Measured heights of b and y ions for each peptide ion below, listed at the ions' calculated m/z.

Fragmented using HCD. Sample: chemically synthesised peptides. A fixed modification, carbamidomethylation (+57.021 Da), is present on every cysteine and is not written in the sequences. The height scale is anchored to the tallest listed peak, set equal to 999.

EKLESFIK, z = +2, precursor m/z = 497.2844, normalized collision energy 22
> 147.113[244] = y1
> 258.145[70] = b2
> 260.197[64] = y2
> 371.229[132] = b3
> 407.265[41] = y3
> 432.763[313] = y7(2+)
> 494.297[307] = y4
> 500.271[51] = b4
> 623.340[351] = y5
> 734.372[30] = b6
> 736.424[999] = y6
> 847.456[93] = b7

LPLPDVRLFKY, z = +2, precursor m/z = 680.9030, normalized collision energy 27
> 182.081[999] = y1
> 211.144[514] = b2
> 310.176[56] = y2
> 324.228[294] = b3
> 519.293[183] = y8(2+)
> 536.308[73] = b5
> 575.835[238] = y9(2+)
> 590.366[332] = b10(2+)
> 624.361[603] = y10(2+)
> 825.498[189] = y6
> 940.525[28] = y7
> 1037.578[986] = y8
> 1051.630[44] = b9
> 1150.662[200] = y9
> 1247.715[43] = y10

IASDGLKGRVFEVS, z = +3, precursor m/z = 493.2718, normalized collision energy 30
> 106.050[180] = y1
> 185.128[180] = b2
> 205.118[68] = y2
> 272.160[12] = b3
> 334.161[7] = y3
> 387.187[15] = b4
> 444.209[31] = b5
> 449.759[13] = b9(2+)
> 461.261[25] = y8(2+)
> 499.293[9] = b10(2+)
> 517.803[8] = y9(2+)
> 546.314[133] = y10(2+)
> 557.293[8] = b6
> 572.827[37] = b11(2+)
> 603.828[58] = y11(2+)
> 637.349[374] = b12(2+)
> 647.344[498] = y12(2+)
> 682.862[999] = y13(2+)
> 686.883[63] = b13(2+)
> 736.399[6] = y6
> 793.420[101] = y7
> 921.515[64] = y8
> 1034.599[4] = y9
> 1091.621[9] = y10
> 1206.648[4] = y11
> 1273.690[11] = b12

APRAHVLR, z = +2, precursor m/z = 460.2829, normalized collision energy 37
> 175.119[999] = y1
> 267.151[126] = b5(2+)
> 288.203[108] = y2
> 316.685[128] = b6(2+)
> 325.198[111] = b3
> 373.227[74] = b7(2+)
> 387.271[96] = y3
> 424.764[113] = y7(2+)
> 524.330[154] = y4
> 533.294[309] = b5
> 595.367[313] = y5
> 632.363[215] = b6
> 745.447[153] = b7

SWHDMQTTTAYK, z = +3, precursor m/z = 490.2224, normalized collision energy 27
> 147.113[312] = y1
> 241.634[63] = y4(2+)
> 263.606[77] = b4(2+)
> 274.119[164] = b2
> 292.158[102] = y5(2+)
> 310.176[466] = y2
> 329.126[111] = b5(2+)
> 342.682[44] = y6(2+)
> 381.213[350] = y3
> 393.155[122] = b6(2+)
> 411.178[89] = b3
> 443.679[91] = b7(2+)
> 482.261[999] = y4
> 526.204[551] = b4
> 583.309[922] = y5
> 598.274[87] = y10(2+)
> 657.245[326] = b5
> 661.777[26] = b11(2+)
> 684.356[968] = y6
> 691.314[61] = y11(2+)
> 785.304[280] = b6
> 812.415[85] = y7
> 886.351[80] = b7
> 1058.482[25] = y9

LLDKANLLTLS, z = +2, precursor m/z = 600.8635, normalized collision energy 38
> 106.050[113] = y1
> 219.134[999] = y2
> 227.175[593] = b2
> 271.171[19] = b5(2+)
> 320.182[82] = y3
> 328.192[32] = b6(2+)
> 342.202[160] = b3
> 384.734[114] = b7(2+)
> 430.266[6] = y8(2+)
> 433.266[14] = y4
> 441.276[10] = b8(2+)
> 470.297[124] = b4
> 491.800[98] = b9(2+)
> 541.334[216] = b5
> 655.377[538] = b6
> 768.461[791] = b7
> 859.525[7] = y8
> 881.545[148] = b8
> 974.552[21] = y9
> 982.593[113] = b9
> 1087.636[4] = y10

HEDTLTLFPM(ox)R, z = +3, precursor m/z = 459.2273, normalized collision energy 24
> 175.119[27] = y1
> 210.107[137] = y3(2+)
> 267.109[26] = b2
> 283.641[163] = y4(2+)
> 298.637[9] = b5(2+)
> 322.154[13] = y2
> 349.161[103] = b6(2+)
> 382.136[25] = b3
> 390.707[23] = y6(2+)
> 405.703[13] = b7(2+)
> 419.207[999] = y3
> 447.249[3] = y7(2+)
> 479.237[5] = b8(2+)
> 483.183[189] = b4
> 566.276[556] = y4
> 596.267[237] = b5
> 697.315[286] = b6
> 780.407[109] = y6
> 810.399[314] = b7
> 957.468[24] = b8

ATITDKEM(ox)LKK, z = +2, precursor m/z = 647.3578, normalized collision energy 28
> 147.113[336] = y1
> 173.092[336] = b2
> 275.208[166] = y2
> 286.176[83] = b3
> 387.224[195] = b4
> 388.292[102] = y3
> 502.251[140] = b5
> 504.773[392] = y8(2+)
> 535.327[120] = y4
> 561.315[840] = y9(2+)
> 574.305[101] = b10(2+)
> 611.839[399] = y10(2+)
> 664.370[130] = y5
> 792.465[284] = y6
> 906.424[126] = b8
> 907.492[423] = y7
> 1008.539[999] = y8
> 1019.508[390] = b9
> 1121.623[245] = y9
> 1147.603[262] = b10

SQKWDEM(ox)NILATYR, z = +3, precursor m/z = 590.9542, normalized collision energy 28
> 175.119[49] = y1
> 216.098[116] = b2
> 255.637[4] = y4(2+)
> 312.179[10] = y5(2+)
> 338.182[18] = y2
> 344.193[18] = b3
> 368.721[4] = y6(2+)
> 387.674[11] = b6(2+)
> 439.230[115] = y3
> 461.192[61] = b7(2+)
> 499.260[10] = y8(2+)
> 510.267[460] = y4
> 518.214[128] = b8(2+)
> 530.272[21] = b4
> 574.756[89] = b9(2+)
> 623.351[999] = y5
> 631.298[8] = b10(2+)
> 645.299[43] = b5
> 714.335[10] = y11(2+)
> 736.435[63] = y6
> 774.342[38] = b6
> 778.382[83] = y12(2+)
> 850.478[62] = y7
> 921.377[46] = b7
> 997.514[5] = y8
> 1035.420[128] = b8
> 1148.504[22] = b9

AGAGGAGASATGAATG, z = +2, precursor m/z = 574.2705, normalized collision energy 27
> 129.066[59] = b2
> 177.087[999] = y2
> 200.103[95] = b3
> 248.124[127] = y3
> 257.124[127] = b4
> 314.146[183] = b5
> 319.161[22] = y4
> 376.183[24] = y5
> 385.183[232] = b6
> 442.204[60] = b7
> 477.230[73] = y6
> 513.242[130] = b8
> 548.267[23] = y7
> 600.274[61] = b9
> 635.299[42] = y8
> 671.311[66] = b10
> 772.358[101] = b11
> 829.380[279] = b12
> 900.417[451] = b13
> 971.454[451] = b14

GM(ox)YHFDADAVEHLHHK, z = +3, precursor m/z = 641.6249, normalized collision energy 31
> 147.113[540] = y1
> 205.064[423] = b2
> 284.172[652] = y2
> 336.190[163] = y5(2+)
> 400.712[231] = y6(2+)
> 421.231[241] = y3
> 485.764[403] = y8(2+)
> 505.186[155] = b4
> 512.695[169] = b9(2+)
> 534.315[244] = y4
> 671.374[329] = y5
> 695.280[547] = b12(2+)
> 709.844[999] = y12(2+)
> 751.822[140] = b13(2+)
> 778.374[406] = y13(2+)
> 800.416[697] = y6
> 820.352[180] = b14(2+)
> 859.905[152] = y14(2+)
> 953.346[515] = b8
> 1024.383[783] = b9
> 1252.494[150] = b11